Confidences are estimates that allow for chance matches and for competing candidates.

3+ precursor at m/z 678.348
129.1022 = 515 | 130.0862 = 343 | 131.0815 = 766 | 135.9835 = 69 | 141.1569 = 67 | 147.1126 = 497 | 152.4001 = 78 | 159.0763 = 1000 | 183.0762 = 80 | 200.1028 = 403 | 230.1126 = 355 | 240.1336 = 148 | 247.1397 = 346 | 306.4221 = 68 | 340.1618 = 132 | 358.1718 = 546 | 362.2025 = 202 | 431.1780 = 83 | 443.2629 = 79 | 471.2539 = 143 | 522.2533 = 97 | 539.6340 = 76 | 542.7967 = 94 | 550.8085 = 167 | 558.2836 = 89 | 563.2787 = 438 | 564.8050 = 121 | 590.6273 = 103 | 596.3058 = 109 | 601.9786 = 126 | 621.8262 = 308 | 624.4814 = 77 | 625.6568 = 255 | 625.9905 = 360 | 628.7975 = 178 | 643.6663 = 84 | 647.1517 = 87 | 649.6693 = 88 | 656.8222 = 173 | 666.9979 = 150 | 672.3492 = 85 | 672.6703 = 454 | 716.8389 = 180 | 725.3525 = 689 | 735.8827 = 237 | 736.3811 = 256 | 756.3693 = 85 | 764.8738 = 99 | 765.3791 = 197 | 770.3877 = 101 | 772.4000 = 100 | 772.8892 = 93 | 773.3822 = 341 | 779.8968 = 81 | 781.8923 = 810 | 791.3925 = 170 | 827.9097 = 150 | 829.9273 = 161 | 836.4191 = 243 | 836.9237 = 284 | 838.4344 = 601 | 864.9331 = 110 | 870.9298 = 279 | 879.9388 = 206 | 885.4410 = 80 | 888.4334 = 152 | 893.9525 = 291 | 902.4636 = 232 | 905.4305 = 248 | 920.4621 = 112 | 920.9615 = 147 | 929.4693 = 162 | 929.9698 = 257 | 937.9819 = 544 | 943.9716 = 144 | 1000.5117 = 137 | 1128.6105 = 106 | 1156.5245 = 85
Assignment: SAAQILHRNHNIDSNSQK 99%
Mods: none
Formula: C83H137N31O29
Calculated mass: 2032.0198 Da
Intensity explained: 80%
From protein: Mediator of RNA polymerase II transcription subunit 29 (LOC113499686, A0A7E5W6A8)
Location: 76-93
Organism: Trichoplusia ni
Measured neutral mass: 2032.022 Da
Residues the ladder does not order: S1-A2, N9-H10, I12-D13, S14-N15
Ions assigned: 129.1022: y1-18, 130.0862: y1-17, 131.0815: a2, 147.1126: y1, 159.0763: b2, 200.1028: AQ internal, 230.1126: b3, 340.1618: b4-18, 358.1718: b4, 362.2025: y3, 443.2629: a5, 471.2539: b5, 522.2533: RNHN internal, 563.2787: y5, 564.8050: b10^2+, 601.9786: y15^3+, 621.8262: b11^2+, 625.6568: y16^3+, 625.9905: y16^3+ 13C, 656.8222: y11^2+, 672.3492: prec-18^3+, 672.6703: prec-17^3+, 716.8389: y12-17^2+, 725.3525: y12^2+, 735.8827: b13^2+, 736.3811: b13^2+ 13C, 770.3877: b14-18^2+, 772.8892: y13-18^2+, 773.3822: y7-18, 781.8923: y13^2+, 791.3925: y7, 827.9097: b15-17^2+, 829.9273: y14-17^2+, 836.4191: b15^2+, 836.9237: b15^2+ 13C, 838.4344: y14^2+, 870.9298: b16-18^2+, 879.9388: b16^2+, 893.9525: y15-17^2+, 902.4636: y15^2+, 905.4305: y8, 929.4693: y16-17^2+, 929.9698: y16-17^2+ 13C, 937.9819: y16^2+, 943.9716: b17^2+, 1128.6105: b10, 1156.5245: y10

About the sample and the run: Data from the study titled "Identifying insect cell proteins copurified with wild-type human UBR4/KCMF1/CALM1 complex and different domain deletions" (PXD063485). The analysed material came from Trichoplusia ni. Sample conditions: strain: High Five cells; material: purified recombinant human UBR4/KCMF1/CALM1 complex with copurified insect proteins; extract: HisTrap affinity and size-exclusion purification. The digesting enzyme was trypsin. Instrument: Orbitrap Exploris 480, HCD.